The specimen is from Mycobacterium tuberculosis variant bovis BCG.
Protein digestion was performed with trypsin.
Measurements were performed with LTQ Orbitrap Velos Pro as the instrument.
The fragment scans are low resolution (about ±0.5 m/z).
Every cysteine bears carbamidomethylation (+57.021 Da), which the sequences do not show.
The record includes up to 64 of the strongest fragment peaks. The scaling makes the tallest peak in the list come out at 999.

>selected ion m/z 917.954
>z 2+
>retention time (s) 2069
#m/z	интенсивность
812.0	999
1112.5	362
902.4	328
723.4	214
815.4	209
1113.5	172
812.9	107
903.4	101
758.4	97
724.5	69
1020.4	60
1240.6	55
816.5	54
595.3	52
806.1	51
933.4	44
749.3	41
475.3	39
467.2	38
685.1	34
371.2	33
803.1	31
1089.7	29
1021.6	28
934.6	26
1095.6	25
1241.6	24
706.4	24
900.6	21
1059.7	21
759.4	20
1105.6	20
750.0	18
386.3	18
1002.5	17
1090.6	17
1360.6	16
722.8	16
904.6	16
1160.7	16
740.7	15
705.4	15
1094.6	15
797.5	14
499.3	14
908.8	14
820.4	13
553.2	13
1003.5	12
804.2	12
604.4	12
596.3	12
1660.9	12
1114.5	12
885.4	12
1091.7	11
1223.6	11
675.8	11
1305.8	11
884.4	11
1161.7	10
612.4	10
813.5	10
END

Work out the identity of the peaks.
- 475.3: y3
- 758.4: y6
- 815.4: y7
- 902.4: y8
- 1112.5: y10
- 1240.6: y11
- 685.1: y12^2
- 749.3: y13^2
- 806.1: y14^2
- 467.2: b4
- 595.3: b5
- 723.4: b6
- 933.4: b8
- 1020.4: b9
- 1095.6: y10-NH3
- 706.4: b6-NH3
- 596.3: b5 M+1
- 724.5: b6 M+1
- 759.4: y6 M+1
- 816.5: y7 M+1
- 903.4: y8 M+1
- 934.6: b8 M+1
- 1021.6: b9 M+1
- 1113.5: y10 M+1
- 1241.6: y11 M+1

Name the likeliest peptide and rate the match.
[Gln->pyro-Glu]-QILEQQPISGPGEWNR
Confidence: 99%